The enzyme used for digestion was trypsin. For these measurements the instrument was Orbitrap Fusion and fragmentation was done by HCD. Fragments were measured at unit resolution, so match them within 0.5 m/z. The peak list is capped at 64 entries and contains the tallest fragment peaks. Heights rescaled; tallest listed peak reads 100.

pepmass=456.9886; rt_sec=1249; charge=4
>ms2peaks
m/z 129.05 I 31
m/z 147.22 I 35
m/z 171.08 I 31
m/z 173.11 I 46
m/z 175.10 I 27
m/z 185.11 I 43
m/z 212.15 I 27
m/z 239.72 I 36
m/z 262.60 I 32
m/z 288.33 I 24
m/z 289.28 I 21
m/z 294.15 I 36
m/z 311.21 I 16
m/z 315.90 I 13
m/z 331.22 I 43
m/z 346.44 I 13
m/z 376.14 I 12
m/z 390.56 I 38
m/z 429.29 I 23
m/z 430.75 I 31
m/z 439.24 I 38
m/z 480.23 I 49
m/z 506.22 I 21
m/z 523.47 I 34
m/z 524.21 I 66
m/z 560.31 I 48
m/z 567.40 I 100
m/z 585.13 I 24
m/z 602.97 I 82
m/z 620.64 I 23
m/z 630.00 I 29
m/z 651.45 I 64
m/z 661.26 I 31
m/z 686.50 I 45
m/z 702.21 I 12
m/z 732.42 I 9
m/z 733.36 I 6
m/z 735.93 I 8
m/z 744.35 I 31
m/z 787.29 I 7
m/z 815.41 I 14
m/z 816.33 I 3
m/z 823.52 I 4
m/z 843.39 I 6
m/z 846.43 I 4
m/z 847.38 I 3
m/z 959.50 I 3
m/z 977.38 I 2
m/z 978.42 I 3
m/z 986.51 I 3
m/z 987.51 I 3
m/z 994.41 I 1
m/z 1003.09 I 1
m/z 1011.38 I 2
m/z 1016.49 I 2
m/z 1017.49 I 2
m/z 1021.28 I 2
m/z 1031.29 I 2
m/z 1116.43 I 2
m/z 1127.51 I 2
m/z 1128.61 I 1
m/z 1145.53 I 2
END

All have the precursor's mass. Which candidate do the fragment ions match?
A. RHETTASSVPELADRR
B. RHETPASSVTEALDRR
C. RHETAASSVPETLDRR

Candidate B, RHETPASSVTEALDRR. Count the b and y ions that match: 12 for A, 21 for B and 10 for C.

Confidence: near certain
Annotated peaks: a1 (129.05), y1 (175.10), b3++ (212.15), b4++ (262.60), b2 (294.15), b5++ (311.21), y5++ (315.90), y2 (331.22), y7++ (430.75), y8++ (480.23), b4-H2O (506.22), b4 (524.21), y10++ (567.40), y11++ (602.97), y12++ (651.45), y13++ (702.21), y7-NH3 (843.39), y8 (959.50)